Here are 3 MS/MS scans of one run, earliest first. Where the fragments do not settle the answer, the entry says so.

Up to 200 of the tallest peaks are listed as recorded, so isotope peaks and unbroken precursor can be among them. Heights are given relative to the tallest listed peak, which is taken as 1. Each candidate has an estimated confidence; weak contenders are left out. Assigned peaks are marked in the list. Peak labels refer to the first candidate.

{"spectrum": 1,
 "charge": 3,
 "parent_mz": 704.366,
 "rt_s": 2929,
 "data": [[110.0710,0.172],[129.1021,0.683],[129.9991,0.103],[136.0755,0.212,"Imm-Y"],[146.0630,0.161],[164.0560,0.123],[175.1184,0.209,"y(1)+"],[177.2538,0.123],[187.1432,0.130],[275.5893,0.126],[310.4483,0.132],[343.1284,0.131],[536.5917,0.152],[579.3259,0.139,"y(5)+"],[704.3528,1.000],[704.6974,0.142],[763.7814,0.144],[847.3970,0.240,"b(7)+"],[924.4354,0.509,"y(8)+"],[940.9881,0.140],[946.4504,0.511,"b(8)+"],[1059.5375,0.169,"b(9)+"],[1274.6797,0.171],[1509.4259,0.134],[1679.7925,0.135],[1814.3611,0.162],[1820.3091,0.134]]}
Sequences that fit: {"[+26.0157]-RLSEDYGVLKTDEGIAYR": "speculative"}
Neutral mass: 2110.076 Da

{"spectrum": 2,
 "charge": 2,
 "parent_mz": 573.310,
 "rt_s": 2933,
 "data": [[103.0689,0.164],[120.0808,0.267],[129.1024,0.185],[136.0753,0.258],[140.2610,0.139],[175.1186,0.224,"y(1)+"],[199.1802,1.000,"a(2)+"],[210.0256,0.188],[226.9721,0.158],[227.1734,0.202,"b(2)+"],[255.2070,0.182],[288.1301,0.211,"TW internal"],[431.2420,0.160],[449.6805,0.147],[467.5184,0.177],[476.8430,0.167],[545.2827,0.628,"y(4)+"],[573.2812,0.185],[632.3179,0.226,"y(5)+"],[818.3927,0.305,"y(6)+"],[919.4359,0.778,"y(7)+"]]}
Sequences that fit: {"LITWSPVC[+71.0371]R": "fair"}
Neutral mass: 1144.605 Da

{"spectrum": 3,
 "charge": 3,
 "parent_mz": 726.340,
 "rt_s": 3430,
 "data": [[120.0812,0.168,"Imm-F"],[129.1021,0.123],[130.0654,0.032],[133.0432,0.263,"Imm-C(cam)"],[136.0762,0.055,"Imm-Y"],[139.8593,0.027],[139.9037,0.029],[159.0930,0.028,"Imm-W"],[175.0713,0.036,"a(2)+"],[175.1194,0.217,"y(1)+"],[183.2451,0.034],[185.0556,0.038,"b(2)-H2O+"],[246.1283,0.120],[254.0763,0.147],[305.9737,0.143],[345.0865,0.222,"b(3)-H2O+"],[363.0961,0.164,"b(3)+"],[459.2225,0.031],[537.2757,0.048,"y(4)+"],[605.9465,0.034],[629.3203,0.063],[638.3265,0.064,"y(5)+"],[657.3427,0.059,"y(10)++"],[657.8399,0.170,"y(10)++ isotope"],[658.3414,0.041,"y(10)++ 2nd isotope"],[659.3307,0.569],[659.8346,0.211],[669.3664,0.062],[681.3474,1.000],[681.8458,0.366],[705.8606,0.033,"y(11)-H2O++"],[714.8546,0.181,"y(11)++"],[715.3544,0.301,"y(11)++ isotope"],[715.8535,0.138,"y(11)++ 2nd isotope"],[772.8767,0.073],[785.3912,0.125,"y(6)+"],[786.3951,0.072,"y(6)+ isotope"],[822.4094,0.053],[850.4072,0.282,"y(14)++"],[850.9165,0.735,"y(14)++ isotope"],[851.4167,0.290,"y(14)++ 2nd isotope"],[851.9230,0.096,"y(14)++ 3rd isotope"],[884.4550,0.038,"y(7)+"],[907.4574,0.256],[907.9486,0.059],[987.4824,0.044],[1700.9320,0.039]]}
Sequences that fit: {"DSC[+57.0215]IGVDDRSWVFTYAQR as its M+2 isotope": "firm"}
Explained intensity: 52%
Neutral mass: 2175.998 Da (M+2 peak)
Residues the ladder does not order: D1-C3, G5-D7, R9-W11, Y15-Q17

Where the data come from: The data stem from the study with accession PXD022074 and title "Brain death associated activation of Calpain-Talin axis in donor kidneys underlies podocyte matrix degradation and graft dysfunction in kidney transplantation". Species of origin: Homo sapiens. Experimental condition: run type: fraction series; material: kidney cortex biopsy, pooled; fraction: gel slice 20. The protease here was trypsin. MS/MS acquired on Q Exactive HF.